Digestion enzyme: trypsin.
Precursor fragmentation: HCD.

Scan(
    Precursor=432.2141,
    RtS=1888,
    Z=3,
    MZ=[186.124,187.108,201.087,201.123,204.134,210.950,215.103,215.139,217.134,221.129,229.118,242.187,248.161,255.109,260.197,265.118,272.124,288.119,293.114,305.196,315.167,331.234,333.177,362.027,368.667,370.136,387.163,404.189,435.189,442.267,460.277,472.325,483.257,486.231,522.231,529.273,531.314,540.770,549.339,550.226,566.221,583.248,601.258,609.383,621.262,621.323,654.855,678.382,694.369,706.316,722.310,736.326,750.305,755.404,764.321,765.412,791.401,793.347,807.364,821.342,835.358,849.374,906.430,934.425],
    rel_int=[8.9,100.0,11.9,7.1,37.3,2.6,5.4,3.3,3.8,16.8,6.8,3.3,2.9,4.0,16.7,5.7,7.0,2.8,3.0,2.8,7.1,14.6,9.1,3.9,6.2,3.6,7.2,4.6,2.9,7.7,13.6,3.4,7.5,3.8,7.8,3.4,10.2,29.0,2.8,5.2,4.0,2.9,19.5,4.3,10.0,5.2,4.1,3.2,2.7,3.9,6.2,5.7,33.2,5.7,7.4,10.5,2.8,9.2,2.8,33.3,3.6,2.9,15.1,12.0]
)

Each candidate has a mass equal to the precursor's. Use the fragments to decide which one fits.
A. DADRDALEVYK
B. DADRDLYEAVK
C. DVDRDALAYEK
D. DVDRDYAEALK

Candidate D.

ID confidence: very strong
Explained peaks:
a2 187.11
int AE 201.09
b2 215.10
y2-H2O 242.19
y2 260.20
int AEA 272.12
y3 331.23
int DRD 387.16
int YAEA 435.19
y4-H2O 442.27
y4 460.28
y8 2+ 483.26
b4 486.23
y5 531.31
y9 2+ 540.77
int DRDY 550.23
b5-H2O 583.25
b5 601.26
a6 736.33
b6 764.32
y7-H2O 791.40
a7 807.36
b7 835.36